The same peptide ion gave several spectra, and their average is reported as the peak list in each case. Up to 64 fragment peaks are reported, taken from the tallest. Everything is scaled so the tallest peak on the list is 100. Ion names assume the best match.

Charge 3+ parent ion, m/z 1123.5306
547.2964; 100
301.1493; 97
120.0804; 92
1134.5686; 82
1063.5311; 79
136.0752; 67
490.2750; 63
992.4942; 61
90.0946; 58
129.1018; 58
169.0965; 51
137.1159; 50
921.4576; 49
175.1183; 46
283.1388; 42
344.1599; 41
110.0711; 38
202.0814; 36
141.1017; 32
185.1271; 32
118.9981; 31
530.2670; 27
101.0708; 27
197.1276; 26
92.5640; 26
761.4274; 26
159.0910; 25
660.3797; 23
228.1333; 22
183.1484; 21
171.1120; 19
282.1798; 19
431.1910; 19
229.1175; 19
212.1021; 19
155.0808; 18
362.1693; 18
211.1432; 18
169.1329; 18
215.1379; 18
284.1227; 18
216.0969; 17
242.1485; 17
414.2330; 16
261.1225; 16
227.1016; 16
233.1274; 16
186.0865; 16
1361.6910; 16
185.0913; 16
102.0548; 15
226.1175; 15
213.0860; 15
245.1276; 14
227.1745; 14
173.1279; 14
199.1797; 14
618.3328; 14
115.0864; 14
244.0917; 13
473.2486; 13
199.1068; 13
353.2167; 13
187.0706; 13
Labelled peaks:
immonium E: 102.0548
immonium F: 120.0804
immonium Y: 136.0752
internal GP: 155.0808
internal IG: 171.1120
y_1: 175.1183
internal SP: 185.0913
internal LA: 185.1271
internal AN: 186.0865
internal DA: 187.0706
internal TI-18: 197.1276
b_2: 202.0814
internal TI: 215.1379
internal NL: 228.1333
internal VE: 229.1175
internal PY-28: 233.1274
internal PF: 245.1276
internal PY: 261.1225
b_3-18: 283.1388
b_3-17: 284.1227
b_3: 301.1493
internal PYT-18: 344.1599
internal PYT: 362.1693
b_4: 414.2330
y_4-17: 473.2486
y_4: 490.2750
y_5-17: 530.2670
y_5: 547.2964
y_6: 660.3797
y_7: 761.4274
y_8: 921.4576
y_9: 992.4942
y_10: 1063.5311
y_11: 1134.5686
y_13: 1361.6910
Best hit: NSVIGDDCEISPYTVVEDANLAAAC(+57.02)TIGPFAR, 0.90
Modifications: carbamidomethylation on C25; Formula: C144H226N38O51S2; Theoretical neutral mass: 3367.5701 Da; Share of listed intensity explained: 65%; Cleavages seen: 13 of 31; Protein match: Bifunctional protein GlmU (glmU, P0ACC7); Location: 300-331; Residues the ladder does not order: N1-S2, G5-A19, N20-L21, P29-A31

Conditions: This one is from Escherichia coli. Ions fragmented via HCD.